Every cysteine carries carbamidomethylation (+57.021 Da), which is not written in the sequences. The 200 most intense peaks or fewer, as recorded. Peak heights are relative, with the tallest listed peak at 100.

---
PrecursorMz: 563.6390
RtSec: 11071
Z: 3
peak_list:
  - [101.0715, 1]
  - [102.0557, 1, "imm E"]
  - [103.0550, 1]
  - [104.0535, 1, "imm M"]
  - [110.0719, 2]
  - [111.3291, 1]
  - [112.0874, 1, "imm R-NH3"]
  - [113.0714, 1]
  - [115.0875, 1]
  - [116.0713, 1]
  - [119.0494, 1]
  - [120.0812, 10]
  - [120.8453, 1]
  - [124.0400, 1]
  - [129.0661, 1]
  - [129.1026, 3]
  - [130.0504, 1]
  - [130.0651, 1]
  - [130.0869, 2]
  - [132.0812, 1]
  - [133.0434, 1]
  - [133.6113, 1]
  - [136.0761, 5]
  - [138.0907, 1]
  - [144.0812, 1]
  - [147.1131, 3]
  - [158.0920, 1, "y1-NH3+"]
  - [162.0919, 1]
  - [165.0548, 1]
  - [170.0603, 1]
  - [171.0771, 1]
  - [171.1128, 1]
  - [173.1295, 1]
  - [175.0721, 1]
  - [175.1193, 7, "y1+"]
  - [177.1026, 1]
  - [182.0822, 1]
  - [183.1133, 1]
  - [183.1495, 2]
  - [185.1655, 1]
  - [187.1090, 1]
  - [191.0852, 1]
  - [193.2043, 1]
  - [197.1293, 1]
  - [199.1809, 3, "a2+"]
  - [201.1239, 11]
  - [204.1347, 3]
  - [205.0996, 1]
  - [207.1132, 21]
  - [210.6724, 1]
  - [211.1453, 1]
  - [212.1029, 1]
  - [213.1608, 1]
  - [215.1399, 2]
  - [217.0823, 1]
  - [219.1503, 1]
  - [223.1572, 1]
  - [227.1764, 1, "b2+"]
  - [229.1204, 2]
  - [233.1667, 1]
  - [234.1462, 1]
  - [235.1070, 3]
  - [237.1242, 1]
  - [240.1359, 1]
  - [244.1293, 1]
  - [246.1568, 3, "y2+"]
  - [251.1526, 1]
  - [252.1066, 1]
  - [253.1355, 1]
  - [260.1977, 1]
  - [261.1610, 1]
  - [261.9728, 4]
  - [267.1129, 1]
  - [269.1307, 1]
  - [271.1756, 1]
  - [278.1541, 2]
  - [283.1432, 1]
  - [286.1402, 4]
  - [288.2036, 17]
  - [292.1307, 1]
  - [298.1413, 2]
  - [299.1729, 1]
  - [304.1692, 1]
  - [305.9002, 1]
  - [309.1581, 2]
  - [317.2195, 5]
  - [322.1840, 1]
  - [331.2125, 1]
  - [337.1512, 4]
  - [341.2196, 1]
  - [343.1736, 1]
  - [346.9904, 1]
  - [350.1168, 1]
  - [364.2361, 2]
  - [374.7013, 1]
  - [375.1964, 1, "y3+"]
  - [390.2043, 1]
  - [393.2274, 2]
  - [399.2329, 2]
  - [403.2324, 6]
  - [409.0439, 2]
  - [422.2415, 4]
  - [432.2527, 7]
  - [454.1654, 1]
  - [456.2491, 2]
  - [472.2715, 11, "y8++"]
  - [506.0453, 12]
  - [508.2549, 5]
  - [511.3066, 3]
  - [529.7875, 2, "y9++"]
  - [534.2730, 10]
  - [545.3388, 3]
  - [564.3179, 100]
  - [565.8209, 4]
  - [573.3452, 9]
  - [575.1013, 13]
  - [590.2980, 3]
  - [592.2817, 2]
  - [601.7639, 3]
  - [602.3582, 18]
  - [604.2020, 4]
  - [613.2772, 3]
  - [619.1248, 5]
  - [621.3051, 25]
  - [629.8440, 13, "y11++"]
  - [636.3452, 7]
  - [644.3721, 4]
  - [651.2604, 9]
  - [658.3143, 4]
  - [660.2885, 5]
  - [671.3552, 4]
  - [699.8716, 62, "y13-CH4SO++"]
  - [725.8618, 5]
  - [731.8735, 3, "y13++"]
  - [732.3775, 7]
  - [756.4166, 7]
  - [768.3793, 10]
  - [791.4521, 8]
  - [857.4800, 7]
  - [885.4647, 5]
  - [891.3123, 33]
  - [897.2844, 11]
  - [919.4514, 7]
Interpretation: LLGM(ox)SLDALIRDEAR (confidence 90%)
Chemical formula: C71H125N21O24S
Calculated monoisotopic mass: 1687.8927 Da
Mass error: +1.5 ppm
Protein match: C3H1-type domain-containing protein (BN1205_107870, V4YKS0)
Stretches of unproven order: G3-M4, S5-L6, A8-D12

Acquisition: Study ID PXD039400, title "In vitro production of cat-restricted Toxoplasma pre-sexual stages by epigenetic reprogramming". Species in the dataset: Homo sapiens and Toxoplasma gondii RH. Conditions of this sample: strain: RH AP2XII-1 mAID / AP2XI-2 mAID; material: infected human foreskin fibroblast cells; genotype: AP2XII-1 and AP2XI-2 conditional double knockdown (auxin-inducible degron); treatment: indole-3-acetic acid (AP2 depletion); time: 48 h; medium: DMEM with 10% fetal bovine serum. The proteins underwent trypsin digestion. The instrument was Q Exactive HF.